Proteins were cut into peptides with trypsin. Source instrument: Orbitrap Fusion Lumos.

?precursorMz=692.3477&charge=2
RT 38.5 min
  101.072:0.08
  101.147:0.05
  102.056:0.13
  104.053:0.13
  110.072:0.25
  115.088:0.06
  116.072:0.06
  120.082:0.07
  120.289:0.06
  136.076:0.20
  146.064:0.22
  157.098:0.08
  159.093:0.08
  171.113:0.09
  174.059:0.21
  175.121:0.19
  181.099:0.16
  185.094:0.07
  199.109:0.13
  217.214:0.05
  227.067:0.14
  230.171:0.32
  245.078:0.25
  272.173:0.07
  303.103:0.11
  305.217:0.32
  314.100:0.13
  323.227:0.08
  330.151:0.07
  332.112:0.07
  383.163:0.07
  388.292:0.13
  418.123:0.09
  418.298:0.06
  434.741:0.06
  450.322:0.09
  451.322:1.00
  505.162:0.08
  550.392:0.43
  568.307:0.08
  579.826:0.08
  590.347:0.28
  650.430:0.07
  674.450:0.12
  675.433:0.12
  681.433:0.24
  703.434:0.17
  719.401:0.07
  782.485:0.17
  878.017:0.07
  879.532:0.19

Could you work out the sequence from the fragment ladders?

The 2+ precursor ion, m/z 692.3477, has neutral mass 1382.681 Da.

y series read C-terminus first; origin at water plus a proton (19.018):
y1 451.322: +432.304 = K(+304.21)
y2 550.392: +99.070 = V
y3 681.433: +131.041 = M
y4 782.485: +101.052 = T
y5 879.532: +97.047 = P
Final y -> MH+: 504.16 = a gap, not read here

The b series goes from the N-terminus, and its starting value is a proton (1.007):
b1 174.059: +173.052 = M with the terminal +42.01
b2 303.103: +129.044 = E
b4 505.162: +202.059 = perhaps A + M, or D + S (order unknown)

The steps fix [Acetyl]-ME{202.059}PTMVK[TMTpro], where a mass stands for residues that they leave open.

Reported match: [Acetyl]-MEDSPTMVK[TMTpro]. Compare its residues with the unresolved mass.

The gap of 202.059 is DS, calculated 202.059.
Whole peptide: calculated 1382.675 Da, measured 1382.681.

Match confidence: very high
Labelled peaks:
mz,ion
102.056,imm. E
104.053,imm. M
146.064,a1
174.059,b1
303.103,b2
305.217,tag ion
314.100,internal-EDS-H2O
330.151,internal-PTM
332.112,internal-EDS
451.322,y1
505.162,b4
550.392,y2
681.433,y3
782.485,y4
879.532,y5